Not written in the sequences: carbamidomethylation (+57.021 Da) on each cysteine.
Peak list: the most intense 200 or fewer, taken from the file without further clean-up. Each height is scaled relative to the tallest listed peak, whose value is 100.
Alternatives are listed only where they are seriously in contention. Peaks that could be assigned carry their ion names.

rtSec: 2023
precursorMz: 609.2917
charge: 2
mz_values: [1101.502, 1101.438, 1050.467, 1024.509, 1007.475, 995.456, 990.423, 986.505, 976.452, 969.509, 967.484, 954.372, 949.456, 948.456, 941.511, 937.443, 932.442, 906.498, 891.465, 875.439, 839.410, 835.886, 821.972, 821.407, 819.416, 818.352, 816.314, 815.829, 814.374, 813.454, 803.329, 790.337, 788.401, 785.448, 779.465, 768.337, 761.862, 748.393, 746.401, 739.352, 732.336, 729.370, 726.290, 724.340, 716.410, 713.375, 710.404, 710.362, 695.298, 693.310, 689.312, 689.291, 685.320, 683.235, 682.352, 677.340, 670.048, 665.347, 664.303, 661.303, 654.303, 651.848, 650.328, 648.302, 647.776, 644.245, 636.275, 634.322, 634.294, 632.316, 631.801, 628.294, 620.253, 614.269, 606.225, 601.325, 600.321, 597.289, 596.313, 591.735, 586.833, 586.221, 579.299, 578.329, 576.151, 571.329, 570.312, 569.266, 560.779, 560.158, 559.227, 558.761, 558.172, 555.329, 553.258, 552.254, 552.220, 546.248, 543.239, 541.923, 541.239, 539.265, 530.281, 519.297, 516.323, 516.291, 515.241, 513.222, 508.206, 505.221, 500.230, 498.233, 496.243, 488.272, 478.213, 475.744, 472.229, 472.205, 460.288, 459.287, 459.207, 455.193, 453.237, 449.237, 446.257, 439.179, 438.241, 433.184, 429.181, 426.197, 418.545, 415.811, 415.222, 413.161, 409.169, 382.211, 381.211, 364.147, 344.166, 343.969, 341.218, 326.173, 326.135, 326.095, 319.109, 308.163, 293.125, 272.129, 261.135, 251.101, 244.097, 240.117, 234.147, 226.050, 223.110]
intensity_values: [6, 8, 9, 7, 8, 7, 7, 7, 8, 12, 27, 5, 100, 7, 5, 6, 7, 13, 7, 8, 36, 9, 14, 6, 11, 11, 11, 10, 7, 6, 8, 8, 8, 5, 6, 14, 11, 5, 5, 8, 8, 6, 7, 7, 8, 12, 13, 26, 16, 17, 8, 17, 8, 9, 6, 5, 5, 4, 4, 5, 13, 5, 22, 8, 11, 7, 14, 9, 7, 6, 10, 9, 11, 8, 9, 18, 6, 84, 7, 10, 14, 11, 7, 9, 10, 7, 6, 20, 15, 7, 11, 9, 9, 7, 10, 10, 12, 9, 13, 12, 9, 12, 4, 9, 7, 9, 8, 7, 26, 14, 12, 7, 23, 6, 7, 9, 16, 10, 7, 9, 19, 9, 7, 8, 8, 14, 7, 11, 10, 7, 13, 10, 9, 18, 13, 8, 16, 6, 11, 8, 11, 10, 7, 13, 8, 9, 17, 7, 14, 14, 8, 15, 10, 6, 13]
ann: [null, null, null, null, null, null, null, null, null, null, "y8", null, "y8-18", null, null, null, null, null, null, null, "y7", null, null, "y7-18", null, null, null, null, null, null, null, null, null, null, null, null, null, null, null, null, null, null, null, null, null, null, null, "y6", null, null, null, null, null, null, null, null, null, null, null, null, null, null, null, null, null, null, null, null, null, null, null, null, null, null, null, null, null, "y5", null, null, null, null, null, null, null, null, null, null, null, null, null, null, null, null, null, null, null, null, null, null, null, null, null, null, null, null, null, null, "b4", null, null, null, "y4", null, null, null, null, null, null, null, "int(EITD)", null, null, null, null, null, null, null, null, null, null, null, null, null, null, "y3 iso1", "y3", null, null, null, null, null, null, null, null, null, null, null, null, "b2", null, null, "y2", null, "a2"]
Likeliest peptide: SYQEITDFSK
Chance of being right: 99%
Other possibilities: -
PTMs: none
Monoisotopic mass: 1216.5612 Da
Backbone bonds with an ion: 7 of 9
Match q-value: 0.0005
Residues whose order the peaks leave open: S1-Y2, S9-K10

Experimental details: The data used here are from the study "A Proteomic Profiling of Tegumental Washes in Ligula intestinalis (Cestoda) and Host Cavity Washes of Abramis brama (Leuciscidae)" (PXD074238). Conditions of this sample: extract: PBS wash with protease inhibitors. Digested with trypsin. These spectra were measured on timsTOF Pro.